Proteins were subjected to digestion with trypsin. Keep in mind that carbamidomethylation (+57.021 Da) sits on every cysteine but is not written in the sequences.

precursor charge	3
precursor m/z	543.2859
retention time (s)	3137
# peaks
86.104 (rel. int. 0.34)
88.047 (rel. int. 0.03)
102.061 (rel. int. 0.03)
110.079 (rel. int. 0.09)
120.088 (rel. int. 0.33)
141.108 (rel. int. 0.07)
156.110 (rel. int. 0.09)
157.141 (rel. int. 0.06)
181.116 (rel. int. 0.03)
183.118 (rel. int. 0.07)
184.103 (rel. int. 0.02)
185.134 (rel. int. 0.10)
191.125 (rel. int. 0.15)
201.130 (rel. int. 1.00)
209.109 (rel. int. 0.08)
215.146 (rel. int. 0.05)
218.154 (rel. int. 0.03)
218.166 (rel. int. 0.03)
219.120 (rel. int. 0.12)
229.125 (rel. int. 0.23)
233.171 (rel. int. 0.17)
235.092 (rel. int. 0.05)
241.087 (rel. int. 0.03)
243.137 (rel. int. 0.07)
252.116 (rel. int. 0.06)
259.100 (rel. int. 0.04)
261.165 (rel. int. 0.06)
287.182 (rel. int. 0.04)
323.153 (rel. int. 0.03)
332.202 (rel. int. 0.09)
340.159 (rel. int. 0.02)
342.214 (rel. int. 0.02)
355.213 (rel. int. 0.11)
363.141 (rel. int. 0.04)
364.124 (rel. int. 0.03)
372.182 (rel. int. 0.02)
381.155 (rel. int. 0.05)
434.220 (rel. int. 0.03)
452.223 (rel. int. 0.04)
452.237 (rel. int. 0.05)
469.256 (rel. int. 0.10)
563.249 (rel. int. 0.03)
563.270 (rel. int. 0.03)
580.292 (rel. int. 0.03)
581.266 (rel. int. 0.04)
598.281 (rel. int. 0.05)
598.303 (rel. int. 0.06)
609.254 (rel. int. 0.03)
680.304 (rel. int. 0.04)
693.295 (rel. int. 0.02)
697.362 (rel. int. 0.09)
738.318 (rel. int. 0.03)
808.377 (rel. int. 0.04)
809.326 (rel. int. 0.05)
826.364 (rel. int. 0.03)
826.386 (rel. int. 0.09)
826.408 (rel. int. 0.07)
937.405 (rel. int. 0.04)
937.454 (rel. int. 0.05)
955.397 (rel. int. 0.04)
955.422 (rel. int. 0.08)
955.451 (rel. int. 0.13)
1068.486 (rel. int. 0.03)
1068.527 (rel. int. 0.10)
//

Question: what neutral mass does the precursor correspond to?
1626.836 Da, from (m/z − 1.00728) × 3.

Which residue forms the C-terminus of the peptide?
Lysine [K].

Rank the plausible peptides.
DILAFLEEVENHAK (99%)

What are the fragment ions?
y2 (218.154), y3 (355.213), y4-17 (452.223), y4 (469.256), y5-18 (580.292), y5-17 (581.266), y5 (598.303), y6 (697.362), y7 (826.408), y8-18 (937.454), y8 (955.451), y9 (1068.527)